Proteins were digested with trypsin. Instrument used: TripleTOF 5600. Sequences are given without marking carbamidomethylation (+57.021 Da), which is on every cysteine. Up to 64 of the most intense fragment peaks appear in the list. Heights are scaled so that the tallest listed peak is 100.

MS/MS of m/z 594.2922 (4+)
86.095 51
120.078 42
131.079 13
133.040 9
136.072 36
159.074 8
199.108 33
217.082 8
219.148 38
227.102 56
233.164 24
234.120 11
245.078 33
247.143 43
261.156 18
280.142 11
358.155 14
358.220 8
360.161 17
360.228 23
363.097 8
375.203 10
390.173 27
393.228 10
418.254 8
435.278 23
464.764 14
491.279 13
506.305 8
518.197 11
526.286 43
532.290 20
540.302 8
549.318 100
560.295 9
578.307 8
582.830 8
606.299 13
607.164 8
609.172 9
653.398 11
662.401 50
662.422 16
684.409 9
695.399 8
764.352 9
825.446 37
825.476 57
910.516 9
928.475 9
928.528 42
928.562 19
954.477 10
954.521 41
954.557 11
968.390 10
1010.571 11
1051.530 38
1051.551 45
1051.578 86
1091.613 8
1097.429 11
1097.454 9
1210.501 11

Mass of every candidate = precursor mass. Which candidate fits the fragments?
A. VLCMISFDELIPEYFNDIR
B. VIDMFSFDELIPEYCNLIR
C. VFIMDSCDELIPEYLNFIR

C
Counting the matched b and y ions gives 0 for A, 1 for B and 14 for C.

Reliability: 99%
Annotation: 86.095 -> imm L/I, 120.078 -> imm F, 199.108 -> internal-PE-CO, 217.082 -> internal-DE-CO, 219.148 -> a2, 227.102 -> internal-PE, 245.078 -> internal-DE, 247.143 -> b2, 360.161 -> internal-IMD, 360.228 -> b3, 363.097 -> internal-DSC, 375.203 -> internal-LNF, 418.254 -> y3-NH3, 435.278 -> y3, 491.279 -> b4, 518.197 -> internal-CDEL, 526.286 -> y8^2, 532.290 -> y4-NH3, 549.318 -> y4, 578.307 -> a5, 582.830 -> y9^2, 606.299 -> b5, 662.401 -> y5, 825.476 -> y6, 954.521 -> y7, 968.390 -> b8, 1051.551 -> y8, 1097.429 -> b9, 1210.501 -> b10